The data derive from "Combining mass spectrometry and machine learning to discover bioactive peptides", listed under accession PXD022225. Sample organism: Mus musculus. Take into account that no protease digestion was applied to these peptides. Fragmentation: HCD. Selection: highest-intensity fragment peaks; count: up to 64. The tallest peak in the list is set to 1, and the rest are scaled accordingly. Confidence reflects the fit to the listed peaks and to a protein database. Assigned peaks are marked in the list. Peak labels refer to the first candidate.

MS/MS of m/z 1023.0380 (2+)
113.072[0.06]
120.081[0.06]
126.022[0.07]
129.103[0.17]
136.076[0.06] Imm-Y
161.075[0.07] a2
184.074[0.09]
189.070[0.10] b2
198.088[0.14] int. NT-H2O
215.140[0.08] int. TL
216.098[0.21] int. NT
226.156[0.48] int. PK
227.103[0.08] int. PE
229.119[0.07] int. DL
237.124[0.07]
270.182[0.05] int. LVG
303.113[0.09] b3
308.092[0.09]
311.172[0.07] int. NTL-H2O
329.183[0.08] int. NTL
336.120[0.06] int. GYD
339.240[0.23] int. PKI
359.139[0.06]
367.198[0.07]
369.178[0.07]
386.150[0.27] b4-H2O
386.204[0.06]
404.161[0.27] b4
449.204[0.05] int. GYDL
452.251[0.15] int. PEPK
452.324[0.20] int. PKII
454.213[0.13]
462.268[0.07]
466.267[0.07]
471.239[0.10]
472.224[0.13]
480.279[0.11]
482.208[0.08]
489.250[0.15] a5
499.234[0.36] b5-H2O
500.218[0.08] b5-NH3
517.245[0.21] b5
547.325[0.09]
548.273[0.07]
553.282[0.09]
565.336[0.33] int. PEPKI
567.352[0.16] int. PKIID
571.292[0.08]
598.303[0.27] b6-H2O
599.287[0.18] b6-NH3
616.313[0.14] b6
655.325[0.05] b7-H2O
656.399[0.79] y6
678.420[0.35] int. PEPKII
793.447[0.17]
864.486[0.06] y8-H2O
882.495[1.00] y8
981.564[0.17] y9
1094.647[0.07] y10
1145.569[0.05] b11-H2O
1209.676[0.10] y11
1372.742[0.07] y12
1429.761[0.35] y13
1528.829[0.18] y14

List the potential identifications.
GMNTLVGYDLVPEPKIIDA (99%)

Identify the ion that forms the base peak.
The m/z 882.495 peak is y8, meaning the last 8 residues (PEPKIIDA), charge 1+.

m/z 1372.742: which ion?
m/z 1372.742 represents y12, namely the last 12 residues (YDLVPEPKIIDA), charge 1+.